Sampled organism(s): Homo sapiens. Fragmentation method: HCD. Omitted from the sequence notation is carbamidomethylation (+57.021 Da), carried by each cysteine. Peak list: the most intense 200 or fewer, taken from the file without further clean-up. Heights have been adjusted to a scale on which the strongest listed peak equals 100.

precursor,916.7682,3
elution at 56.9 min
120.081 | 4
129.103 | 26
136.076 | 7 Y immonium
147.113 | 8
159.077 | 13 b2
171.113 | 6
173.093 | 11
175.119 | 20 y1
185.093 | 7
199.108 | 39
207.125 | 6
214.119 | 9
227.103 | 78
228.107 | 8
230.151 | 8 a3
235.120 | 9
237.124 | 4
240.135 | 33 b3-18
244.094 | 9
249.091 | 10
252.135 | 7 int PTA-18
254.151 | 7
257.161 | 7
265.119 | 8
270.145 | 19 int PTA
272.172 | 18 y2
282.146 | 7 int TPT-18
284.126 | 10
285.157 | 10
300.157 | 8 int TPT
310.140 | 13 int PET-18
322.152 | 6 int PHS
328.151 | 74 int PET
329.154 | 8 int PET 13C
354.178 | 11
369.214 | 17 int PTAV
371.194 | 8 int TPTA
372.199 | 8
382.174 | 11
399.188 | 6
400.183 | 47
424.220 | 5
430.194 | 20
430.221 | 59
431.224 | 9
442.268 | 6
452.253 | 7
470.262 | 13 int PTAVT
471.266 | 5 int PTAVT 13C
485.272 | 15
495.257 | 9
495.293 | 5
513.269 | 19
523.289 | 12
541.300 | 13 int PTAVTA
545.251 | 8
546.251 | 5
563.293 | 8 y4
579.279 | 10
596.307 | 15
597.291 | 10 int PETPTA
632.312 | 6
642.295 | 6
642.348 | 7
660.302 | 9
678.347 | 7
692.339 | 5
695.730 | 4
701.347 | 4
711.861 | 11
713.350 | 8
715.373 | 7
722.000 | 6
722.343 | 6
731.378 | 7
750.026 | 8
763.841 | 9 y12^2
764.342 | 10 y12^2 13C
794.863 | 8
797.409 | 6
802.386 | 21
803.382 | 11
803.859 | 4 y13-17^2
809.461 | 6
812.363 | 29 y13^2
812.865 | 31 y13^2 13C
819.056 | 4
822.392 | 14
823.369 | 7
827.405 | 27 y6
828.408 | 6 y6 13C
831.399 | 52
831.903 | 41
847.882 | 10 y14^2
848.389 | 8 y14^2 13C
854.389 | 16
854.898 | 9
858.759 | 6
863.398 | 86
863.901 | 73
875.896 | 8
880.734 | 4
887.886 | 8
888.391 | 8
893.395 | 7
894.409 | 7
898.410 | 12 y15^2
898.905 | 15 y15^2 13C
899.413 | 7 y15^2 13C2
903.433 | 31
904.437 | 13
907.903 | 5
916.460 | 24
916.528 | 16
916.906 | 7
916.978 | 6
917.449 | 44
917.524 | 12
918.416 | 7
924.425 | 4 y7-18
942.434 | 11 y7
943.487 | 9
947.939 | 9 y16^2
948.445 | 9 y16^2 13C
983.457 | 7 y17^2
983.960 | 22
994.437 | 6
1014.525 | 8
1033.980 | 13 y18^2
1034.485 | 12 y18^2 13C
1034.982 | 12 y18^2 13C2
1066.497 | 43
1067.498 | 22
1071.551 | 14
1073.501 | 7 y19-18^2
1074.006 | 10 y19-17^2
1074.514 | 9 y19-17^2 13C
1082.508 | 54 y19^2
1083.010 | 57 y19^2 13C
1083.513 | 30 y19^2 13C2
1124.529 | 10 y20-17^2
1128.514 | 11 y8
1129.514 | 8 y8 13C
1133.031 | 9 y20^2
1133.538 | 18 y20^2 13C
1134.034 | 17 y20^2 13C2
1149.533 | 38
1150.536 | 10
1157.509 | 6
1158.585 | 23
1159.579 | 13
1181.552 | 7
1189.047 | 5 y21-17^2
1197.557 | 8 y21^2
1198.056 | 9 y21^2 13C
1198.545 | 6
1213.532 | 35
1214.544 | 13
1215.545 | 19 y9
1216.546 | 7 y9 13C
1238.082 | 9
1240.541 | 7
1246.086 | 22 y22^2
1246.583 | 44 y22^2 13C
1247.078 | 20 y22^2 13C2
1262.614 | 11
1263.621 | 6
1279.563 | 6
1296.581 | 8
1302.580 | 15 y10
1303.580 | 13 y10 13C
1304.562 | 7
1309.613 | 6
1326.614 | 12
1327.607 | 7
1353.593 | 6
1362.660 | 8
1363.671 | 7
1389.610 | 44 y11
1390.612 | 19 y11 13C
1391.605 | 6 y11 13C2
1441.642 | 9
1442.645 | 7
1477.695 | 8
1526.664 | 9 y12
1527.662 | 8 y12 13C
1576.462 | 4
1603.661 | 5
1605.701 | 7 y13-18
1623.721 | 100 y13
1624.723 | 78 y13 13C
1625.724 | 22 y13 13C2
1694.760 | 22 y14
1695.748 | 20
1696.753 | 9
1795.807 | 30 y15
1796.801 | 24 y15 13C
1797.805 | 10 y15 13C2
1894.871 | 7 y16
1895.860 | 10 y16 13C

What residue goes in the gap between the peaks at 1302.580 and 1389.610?
Here the gap is 87.030, a match for serine (S) with its residue mass of 87.032.

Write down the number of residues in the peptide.
Residue count: 25.

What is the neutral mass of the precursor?
From (m/z − 1.00728) × 3 we get 2747.283 Da.

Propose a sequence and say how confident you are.
ASVPETPTAVTAPHSSSWDTYYQPR
Match confidence: 99%

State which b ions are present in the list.
b2.

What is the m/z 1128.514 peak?
m/z 1128.514 corresponds to y8, i.e. the last 8 residues (WDTYYQPR), charge 1+.